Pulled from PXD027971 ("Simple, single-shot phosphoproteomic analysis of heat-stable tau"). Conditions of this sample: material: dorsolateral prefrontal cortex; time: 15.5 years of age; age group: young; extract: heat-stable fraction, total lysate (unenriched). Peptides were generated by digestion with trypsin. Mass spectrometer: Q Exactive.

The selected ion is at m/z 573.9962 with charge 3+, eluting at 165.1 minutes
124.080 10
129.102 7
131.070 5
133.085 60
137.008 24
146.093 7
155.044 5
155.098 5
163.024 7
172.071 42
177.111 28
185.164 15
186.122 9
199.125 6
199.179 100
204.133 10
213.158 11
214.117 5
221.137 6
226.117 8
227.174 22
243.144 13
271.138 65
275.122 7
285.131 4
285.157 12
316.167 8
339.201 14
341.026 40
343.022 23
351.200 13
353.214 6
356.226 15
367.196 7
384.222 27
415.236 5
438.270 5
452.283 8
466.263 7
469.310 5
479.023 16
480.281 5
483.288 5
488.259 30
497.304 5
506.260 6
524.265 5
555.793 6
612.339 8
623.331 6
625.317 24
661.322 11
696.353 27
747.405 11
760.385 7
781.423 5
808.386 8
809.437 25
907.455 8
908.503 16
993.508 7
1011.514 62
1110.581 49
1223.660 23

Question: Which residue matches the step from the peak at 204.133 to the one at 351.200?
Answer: The gap amounts to 147.067; the matching residue is phenylalanine (F) at residue mass 147.068.

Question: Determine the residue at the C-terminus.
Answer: Lysine (K)

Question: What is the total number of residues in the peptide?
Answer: 16 residues in total.

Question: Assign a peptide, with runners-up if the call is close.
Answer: {"LLGNVLVCVLAHHFGK": "99%"}

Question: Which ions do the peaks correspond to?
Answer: y1-H2O (129.102), GN internal (172.071), VL-CO internal (185.164), y2-H2O (186.122), a2 (199.179), y2 (204.133), VL internal (213.158), NV internal (214.117), b2 (227.174), GNV internal (271.138), HH internal (275.122), HF internal (285.131), LVC internal (316.167), y3 (351.200), LGNV internal (384.222), VLVC internal (415.236), a5 (469.310), b5-NH3 (480.281), y4 (488.259), b5 (497.304), y9^2 (506.260), y10^2 (555.793), y11^2 (612.339), y5 (625.317), y6 (696.353), y14^2 (747.405), y7 (809.437), y8 (908.503), y9 (1011.514), y10 (1110.581), y11 (1223.660)

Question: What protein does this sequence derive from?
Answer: Hemoglobin subunit beta (HBB, P02026, Macaca mulatta), residues 105 to 120; the same sequence is also encoded elsewhere (other genes: 2).